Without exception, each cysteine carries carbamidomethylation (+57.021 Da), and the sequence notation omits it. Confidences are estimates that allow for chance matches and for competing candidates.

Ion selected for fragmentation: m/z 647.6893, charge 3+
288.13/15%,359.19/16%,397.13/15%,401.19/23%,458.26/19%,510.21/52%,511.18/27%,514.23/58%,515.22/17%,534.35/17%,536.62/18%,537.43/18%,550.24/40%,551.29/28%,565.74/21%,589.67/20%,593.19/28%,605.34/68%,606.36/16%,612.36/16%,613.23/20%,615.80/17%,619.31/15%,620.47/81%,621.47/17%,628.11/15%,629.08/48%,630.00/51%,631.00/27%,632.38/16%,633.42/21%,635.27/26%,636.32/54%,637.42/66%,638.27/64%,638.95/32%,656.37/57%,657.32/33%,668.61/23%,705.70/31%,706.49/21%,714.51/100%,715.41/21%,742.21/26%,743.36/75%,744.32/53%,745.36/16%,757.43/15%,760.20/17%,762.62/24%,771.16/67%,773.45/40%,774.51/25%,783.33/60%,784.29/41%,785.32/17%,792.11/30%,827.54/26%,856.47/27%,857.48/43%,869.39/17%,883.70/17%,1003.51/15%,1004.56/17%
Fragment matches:
359.19  y3
458.26  y4
605.34  y5
773.45  y7
593.19  y11++
629.08  y12++
714.51  y14++
771.16  y15++
401.19  b4
514.23  b5
633.42  b13++
792.11  b16++
288.13  y2 or b3
827.54  y16++ or b17++
869.39  b9 or y8-H2O
515.22  b5 13C
606.36  y5 13C
774.51  y7 13C
Best hit: SAELIGNAIANNPAFVALR
Match confidence: very high
Modified residues: none
Formula: C86H141N25O26
Theoretical neutral mass: 1940.0480 Da
Precursor mass error: -1.0 ppm
Cleavages seen: 9 of 18
Precursor neutral mass: 1940.046 Da

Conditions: The digest was prepared with trypsin. Peptides were fragmented with CID. MS2 resolution: low (0.5 m/z tolerance).